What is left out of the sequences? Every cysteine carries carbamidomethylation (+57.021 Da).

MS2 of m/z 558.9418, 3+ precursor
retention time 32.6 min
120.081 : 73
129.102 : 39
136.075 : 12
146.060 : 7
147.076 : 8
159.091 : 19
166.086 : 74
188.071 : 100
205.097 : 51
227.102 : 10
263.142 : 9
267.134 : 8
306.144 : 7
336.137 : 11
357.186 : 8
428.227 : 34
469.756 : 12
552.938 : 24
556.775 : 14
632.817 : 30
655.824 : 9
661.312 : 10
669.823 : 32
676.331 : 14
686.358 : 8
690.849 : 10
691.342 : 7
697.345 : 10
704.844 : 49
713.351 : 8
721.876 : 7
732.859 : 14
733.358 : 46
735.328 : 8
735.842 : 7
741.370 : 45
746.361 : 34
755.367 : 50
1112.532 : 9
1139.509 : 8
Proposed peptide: RAEAPPLEREDSGTF
Posterior probability: 0.99
Other contenders: none
Molecular formula: C71H111N21O26; Monoisotopic mass: 1673.8009 Da; Share of listed intensity explained: 44%; Bonds covered: 7 of 14; From protein: Interferon-inducible double-stranded RNA-dependent protein kinase activator A (PRKRA, O75569)
Annotation: F immonium (120.081) | y1 (166.086) | b5++ (263.142) | y2 (267.134) | y3-H2O (306.144) | b3 (357.186) | b4 (428.227) | parent-H2O+++ (552.938) | b11++ (632.817) | b12++ (676.331) | b13++ (704.844) | b14-H2O++ (746.361) | b14++ (755.367)

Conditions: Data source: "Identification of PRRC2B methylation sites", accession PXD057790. Sample organism: Homo sapiens. The study asks whether arginines in the RG-rich regions of the human RNA-binding protein PRRC2B are methylated. HA-tagged PRRC2B was immunoprecipitated from transfected HEK 293T cells, digested with chymotrypsin and analysed by LC-MS/MS to map methylated arginines. The sample: strain: HEK 293T; extract: chymotrypsin digest. Protease used: chymotrypsin. The fragmentation method was HCD, and the measurements were made on Q Exactive.